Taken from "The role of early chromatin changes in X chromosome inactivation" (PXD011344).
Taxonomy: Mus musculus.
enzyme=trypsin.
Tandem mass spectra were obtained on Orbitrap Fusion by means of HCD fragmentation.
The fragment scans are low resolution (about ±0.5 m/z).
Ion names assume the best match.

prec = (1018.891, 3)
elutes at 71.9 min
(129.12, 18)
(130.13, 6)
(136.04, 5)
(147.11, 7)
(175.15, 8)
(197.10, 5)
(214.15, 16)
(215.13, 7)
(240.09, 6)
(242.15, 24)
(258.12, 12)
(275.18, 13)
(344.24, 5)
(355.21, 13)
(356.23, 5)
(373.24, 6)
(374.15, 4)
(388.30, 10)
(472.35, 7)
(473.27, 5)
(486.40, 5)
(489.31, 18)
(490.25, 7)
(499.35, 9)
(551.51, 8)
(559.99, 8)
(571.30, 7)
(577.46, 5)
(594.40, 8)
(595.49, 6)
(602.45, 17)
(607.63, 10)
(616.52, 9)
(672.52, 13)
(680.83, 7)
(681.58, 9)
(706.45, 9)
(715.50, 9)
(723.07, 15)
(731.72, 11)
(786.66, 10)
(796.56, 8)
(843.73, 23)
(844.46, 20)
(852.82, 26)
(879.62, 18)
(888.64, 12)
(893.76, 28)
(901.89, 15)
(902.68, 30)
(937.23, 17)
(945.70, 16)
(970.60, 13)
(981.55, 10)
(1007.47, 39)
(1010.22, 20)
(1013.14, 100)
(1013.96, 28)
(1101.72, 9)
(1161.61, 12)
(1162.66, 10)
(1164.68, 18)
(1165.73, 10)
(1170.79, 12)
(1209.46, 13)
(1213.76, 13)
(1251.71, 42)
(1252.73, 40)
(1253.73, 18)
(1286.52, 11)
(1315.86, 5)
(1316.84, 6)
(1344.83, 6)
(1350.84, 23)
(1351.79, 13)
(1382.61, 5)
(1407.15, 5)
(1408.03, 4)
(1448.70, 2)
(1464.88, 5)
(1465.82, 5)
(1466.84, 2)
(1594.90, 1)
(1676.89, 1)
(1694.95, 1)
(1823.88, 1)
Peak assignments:
ion	m/z
y1 +K	147.11
y2 +Q	275.18
y3 +L	388.30
y4 +T	489.31
y5 +L	602.45
y6 +I	715.50
y7 +Q[+0.9840]	844.46
y11	1252.73
y12 +V	1351.79
y15 +TQN	1694.95
y16 +E	1823.88
y19^2+ +QHL	1101.72
y22^2+ +EQL	1286.52
y23^2+ +K	1350.84
y24^2+ +L	1407.15
b2 +QL	242.15
b3 +L	355.21
b8	981.55
b9^2+ +H	559.99
b10^2+ +L	616.52
b11^2+ +E	680.83
b15^2+	901.89
b16^2+ +S	945.70
b20^2+	1170.79
y1-H2O	129.12
y2-NH3	258.12
y4-NH3	472.35
y13-NH3	1448.70
y15-H2O	1676.89
b5-H2O	594.40
b13-H2O^2+	786.66
b17-H2O^2+	1010.22
b20-H2O^2+	1161.61
a2	214.15
precursor-H2O^3+	1013.14
y4 isotope	490.25
y11 isotope	1253.73
Hits: {"QLLKEQLQHLETQNVSFSSQ[+0.9840]ILTLQK": "65%", "QLLKEQLQHLETQN[+0.9840]VSFSSQILTLQK": "15%", "QLLKEQLQHLETQNVSFSSQILTLQK selected as M+1": "10%", "QLLKEQLQHLETQ[+0.9840]NVSFSSQILTLQK": "5%"}
Precursor neutral mass: 3053.651 Da